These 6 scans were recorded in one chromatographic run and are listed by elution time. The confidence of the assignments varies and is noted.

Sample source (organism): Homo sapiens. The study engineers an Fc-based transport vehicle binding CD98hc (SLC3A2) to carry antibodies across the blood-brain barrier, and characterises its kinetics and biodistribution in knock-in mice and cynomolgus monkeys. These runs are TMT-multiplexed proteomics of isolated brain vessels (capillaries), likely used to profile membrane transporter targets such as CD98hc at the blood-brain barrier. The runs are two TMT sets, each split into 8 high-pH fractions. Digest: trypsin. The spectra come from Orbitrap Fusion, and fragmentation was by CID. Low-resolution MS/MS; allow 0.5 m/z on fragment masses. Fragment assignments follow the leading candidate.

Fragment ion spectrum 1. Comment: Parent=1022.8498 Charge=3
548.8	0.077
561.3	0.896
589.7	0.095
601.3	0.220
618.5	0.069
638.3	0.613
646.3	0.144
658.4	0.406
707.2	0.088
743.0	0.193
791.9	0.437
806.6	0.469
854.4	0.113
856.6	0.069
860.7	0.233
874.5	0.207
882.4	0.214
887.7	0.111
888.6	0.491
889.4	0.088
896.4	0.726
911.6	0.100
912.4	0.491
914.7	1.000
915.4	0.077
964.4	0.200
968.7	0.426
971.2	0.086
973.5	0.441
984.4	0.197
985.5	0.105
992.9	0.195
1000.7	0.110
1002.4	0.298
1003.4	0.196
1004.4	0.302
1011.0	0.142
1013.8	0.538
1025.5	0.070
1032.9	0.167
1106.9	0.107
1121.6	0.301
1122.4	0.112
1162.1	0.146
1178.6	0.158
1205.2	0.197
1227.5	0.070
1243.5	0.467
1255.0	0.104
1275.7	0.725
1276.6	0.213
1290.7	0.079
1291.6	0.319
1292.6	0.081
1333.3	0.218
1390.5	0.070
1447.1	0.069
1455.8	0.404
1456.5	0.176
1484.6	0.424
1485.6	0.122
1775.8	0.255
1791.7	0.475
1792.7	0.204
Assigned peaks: 561.3 -> y10²⁺; 589.7 -> y11²⁺; 601.3 -> y4; 638.3 -> y12²⁺; 658.4 -> y5; 707.2 -> b13²⁺ or y13²⁺; 743.0 -> b14²⁺; 791.9 -> y15²⁺; 854.4 -> y7; 896.4 -> b17²⁺; 911.6 -> y8; 912.4 -> y18²⁺; 915.4 -> b7; 964.4 -> b19-H2O²⁺; 973.5 -> b19²⁺; 984.4 -> b8-H2O; 985.5 -> b8-H2O isotope; 1002.4 -> b8; 1003.4 -> b8 isotope; 1032.9 -> y21²⁺; 1106.9 -> b22²⁺; 1121.6 -> y10; 1122.4 -> y10 isotope; 1162.1 -> y24²⁺; 1178.6 -> y11; 1205.2 -> b24²⁺; 1243.5 -> b11; 1255.0 -> y26²⁺; 1275.7 -> y12; 1276.6 -> y12 isotope; 1333.3 -> y27²⁺; 1390.5 -> y28²⁺; 1484.6 -> b14; 1485.6 -> b14 isotope; 1791.7 -> b17; 1792.7 -> b17 isotope
Possible peptides: {"[TMT6plex]-GDRGENGSP[Oxidation]GAP[Oxidation]GAP[Oxidation]GHPGPP[Oxidation]GPVGPAGK[TMT6plex]": 0.55, "[TMT6plex]-GDRGENGSP[Oxidation]GAP[Oxidation]GAPGHP[Oxidation]GPP[Oxidation]GPVGPAGK[TMT6plex]": 0.15, "other": 0.30}

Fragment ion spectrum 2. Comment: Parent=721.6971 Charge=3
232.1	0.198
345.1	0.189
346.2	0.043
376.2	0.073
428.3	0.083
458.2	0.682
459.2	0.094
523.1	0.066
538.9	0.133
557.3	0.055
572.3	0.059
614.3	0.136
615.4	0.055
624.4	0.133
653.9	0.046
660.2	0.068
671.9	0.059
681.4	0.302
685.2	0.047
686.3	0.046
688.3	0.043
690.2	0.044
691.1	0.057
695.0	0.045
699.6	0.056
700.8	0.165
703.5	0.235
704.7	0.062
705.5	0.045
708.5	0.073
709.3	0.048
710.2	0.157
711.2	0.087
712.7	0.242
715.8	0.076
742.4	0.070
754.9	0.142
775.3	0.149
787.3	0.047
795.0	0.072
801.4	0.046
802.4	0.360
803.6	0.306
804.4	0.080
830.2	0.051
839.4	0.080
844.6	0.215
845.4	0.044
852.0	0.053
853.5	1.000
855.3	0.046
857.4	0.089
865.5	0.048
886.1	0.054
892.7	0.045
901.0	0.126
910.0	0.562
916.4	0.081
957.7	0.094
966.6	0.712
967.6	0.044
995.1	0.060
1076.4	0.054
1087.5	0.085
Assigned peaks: 232.1 -> y2; 345.1 -> y3; 428.3 -> b2; 458.2 -> y4; 459.2 -> y4 isotope; 538.9 -> b8²⁺; 557.3 -> y5; 572.3 -> b4; 614.3 -> y6; 615.4 -> y6 isotope; 624.4 -> y11²⁺; 653.9 -> b10²⁺; 681.4 -> y12²⁺; 703.5 -> b5; 704.7 -> b5 isotope; 742.4 -> y7; 775.3 -> b12²⁺; 802.4 -> b6; 839.4 -> y8-H2O; 844.6 -> b14-H2O²⁺; 853.5 -> b14²⁺; 857.4 -> y8; 901.0 -> b15-H2O²⁺; 910.0 -> b15²⁺; 916.4 -> b7; 957.7 -> b16-H2O²⁺; 966.6 -> b16²⁺; 995.1 -> b17²⁺; 1076.4 -> b8; 1087.5 -> y10
Possible peptides: {"[TMT6plex]-VVSGMVNC[Carbamidomethyl]N[Deamidated]DDQGVLLGR": 0.95}

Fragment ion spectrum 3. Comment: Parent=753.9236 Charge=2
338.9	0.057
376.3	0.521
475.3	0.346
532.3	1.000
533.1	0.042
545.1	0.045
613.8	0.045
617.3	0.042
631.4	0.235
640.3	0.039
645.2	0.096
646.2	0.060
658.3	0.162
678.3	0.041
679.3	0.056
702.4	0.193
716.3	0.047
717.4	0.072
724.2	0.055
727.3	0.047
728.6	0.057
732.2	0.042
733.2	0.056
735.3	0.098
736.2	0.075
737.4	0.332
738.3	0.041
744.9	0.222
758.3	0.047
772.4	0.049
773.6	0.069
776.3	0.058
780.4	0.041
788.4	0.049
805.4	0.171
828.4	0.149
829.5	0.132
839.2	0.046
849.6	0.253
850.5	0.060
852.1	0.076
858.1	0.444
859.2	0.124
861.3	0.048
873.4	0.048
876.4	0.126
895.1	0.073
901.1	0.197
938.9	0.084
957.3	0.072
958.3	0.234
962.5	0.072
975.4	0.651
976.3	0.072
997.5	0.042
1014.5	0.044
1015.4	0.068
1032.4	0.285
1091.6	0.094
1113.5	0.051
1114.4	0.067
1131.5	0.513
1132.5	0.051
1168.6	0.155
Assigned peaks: 376.3 -> y1; 475.3 -> y2; 532.3 -> y3; 545.1 -> b5; 631.4 -> y4; 640.3 -> b6-H2O; 658.3 -> b6; 702.4 -> y5; 744.9 -> p-H2O²⁺; 788.4 -> b7-NH3; 805.4 -> b7; 849.6 -> y6; 850.5 -> y6 isotope; 876.4 -> b8; 957.3 -> b9-H2O; 958.3 -> b9-NH3; 962.5 -> y7; 975.4 -> b9; 976.3 -> b9 isotope; 1014.5 -> b10-H2O; 1015.4 -> b10-NH3; 1032.4 -> b10; 1091.6 -> y8; 1113.5 -> b11-H2O; 1114.4 -> b11-NH3; 1131.5 -> b11; 1132.5 -> b11 isotope
Possible peptides: {"NSDVEIFAVGVK[TMT6plex]": 0.99}

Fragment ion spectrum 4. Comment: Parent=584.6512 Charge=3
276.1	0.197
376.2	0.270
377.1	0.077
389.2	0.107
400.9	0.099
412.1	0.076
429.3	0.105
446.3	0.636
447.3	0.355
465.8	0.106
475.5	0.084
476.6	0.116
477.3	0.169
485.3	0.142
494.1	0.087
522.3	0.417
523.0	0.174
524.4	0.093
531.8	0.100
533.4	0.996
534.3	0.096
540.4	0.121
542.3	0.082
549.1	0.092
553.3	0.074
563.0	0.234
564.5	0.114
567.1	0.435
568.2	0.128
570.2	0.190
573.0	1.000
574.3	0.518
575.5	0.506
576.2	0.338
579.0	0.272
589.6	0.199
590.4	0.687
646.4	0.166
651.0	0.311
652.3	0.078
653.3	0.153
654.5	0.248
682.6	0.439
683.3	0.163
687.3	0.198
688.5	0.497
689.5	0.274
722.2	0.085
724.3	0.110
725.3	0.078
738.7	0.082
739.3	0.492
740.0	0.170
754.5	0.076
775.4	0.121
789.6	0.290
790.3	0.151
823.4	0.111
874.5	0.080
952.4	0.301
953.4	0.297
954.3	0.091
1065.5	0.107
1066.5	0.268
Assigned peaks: 276.1 -> y2; 389.2 -> y3; 400.9 -> y7²⁺; 412.1 -> b5²⁺; 429.3 -> y4-NH3; 446.3 -> y4; 476.6 -> b6²⁺; 524.4 -> b7-H2O²⁺; 533.4 -> b7²⁺; 567.1 -> a3; 574.3 -> y5; 682.6 -> b10²⁺; 687.3 -> y6; 724.3 -> b4; 739.3 -> b11²⁺; 789.6 -> b12²⁺; 823.4 -> b5; 952.4 -> b6; 1065.5 -> b7
Possible peptides: {"[TMT6plex]-YSDEVEIIQGLTR": 0.99}

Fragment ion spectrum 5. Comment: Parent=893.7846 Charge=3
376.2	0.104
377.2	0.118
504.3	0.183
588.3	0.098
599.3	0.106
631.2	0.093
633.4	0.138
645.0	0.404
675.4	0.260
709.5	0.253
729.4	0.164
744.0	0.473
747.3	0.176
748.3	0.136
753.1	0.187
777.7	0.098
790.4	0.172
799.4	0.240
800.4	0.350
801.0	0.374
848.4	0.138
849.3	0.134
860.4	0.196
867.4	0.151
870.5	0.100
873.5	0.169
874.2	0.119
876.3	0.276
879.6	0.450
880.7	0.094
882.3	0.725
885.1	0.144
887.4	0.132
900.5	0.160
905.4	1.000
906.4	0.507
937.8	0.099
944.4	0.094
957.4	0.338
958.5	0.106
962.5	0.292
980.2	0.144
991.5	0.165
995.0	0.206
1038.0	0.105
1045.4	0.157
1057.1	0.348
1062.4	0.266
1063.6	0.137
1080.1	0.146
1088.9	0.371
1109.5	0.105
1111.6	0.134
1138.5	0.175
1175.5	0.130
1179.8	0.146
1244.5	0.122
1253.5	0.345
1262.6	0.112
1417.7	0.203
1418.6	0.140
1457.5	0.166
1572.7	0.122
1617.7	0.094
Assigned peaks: 504.3 -> y4; 599.3 -> b3; 633.4 -> y5; 645.0 -> b9²⁺; 709.5 -> b10²⁺; 729.4 -> y6-H2O; 744.0 -> b11-H2O²⁺ or y13-H2O²⁺; 747.3 -> y6; 753.1 -> y13²⁺ or b11²⁺; 799.4 -> b5; 800.4 -> b12-H2O²⁺; 848.4 -> y7; 887.4 -> y8-H2O; 900.5 -> b6; 905.4 -> y8; 906.4 -> y8 isotope; 1045.4 -> y9-NH3; 1062.4 -> y9; 1063.6 -> y9 isotope; 1088.9 -> b17²⁺; 1175.5 -> y10 or b8; 1253.5 -> b20²⁺; 1262.6 -> y11; 1417.7 -> b10; 1418.6 -> b10 isotope; 1617.7 -> b12
Possible peptides: {"[TMT6plex]-QLQSLTC[Carbamidomethyl]DLESLR[Deamidated]GTNESLER": 0.85, "other": 0.15}

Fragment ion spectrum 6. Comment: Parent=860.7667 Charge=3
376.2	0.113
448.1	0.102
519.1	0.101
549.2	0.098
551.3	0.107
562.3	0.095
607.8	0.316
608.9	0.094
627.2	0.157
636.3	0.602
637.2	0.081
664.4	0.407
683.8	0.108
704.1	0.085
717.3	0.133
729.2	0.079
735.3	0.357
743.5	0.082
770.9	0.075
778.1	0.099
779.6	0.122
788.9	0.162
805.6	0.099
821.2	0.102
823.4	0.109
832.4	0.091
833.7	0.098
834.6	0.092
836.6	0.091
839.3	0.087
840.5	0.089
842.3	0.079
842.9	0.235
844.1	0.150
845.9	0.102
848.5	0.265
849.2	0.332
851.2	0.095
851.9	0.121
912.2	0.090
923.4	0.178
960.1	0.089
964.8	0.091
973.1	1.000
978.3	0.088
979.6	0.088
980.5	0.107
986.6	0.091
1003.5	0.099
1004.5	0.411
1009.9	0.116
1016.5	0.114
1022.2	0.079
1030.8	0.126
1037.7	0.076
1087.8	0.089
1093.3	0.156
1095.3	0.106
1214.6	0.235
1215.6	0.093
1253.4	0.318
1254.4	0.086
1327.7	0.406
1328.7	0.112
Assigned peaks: 448.1 -> y4; 549.2 -> y5; 607.8 -> b10²⁺; 627.2 -> y11²⁺; 636.3 -> y6; 637.2 -> y6 isotope; 664.4 -> b11²⁺; 683.8 -> y12²⁺; 717.3 -> y7-H2O; 735.3 -> y7; 788.9 -> y14²⁺; 832.4 -> b6; 923.4 -> b15²⁺; 973.1 -> b16²⁺; 978.3 -> y9; 986.6 -> b8-H2O; 1004.5 -> b8; 1016.5 -> b17²⁺; 1093.3 -> y10; 1214.6 -> b10; 1215.6 -> b10 isotope; 1253.4 -> y11; 1254.4 -> y11 isotope; 1327.7 -> b11; 1328.7 -> b11 isotope
Possible peptides: {"[TMT6plex]-VVISGFGDPLIC[Carbamidomethyl]DNQ[Deamidated]VSTGDTR": 0.60, "[TMT6plex]-VVISGFGDPLIC[Carbamidomethyl]DN[Deamidated]QVSTGDTR": 0.40}